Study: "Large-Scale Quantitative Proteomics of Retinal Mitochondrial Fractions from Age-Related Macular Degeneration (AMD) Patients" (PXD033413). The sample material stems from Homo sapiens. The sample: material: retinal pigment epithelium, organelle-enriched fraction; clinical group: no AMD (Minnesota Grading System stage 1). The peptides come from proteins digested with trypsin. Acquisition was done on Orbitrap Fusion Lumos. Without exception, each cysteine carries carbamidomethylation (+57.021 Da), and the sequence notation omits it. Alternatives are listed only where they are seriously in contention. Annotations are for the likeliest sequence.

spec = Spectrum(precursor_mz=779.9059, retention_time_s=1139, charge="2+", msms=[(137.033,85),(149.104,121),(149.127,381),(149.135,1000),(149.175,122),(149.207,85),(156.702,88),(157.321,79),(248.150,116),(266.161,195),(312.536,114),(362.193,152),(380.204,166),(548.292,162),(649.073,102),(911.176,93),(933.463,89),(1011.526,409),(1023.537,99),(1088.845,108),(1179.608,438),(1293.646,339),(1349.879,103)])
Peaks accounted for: 1179.61: y12, 1011.53: y10, 1293.65: y13, 266.16: b2, 380.20: b3, 548.29: b5, 362.19: b3-H2O, 248.15: b2-H2O
Peptide call: HKNPAPPEGKPSSGR (60%)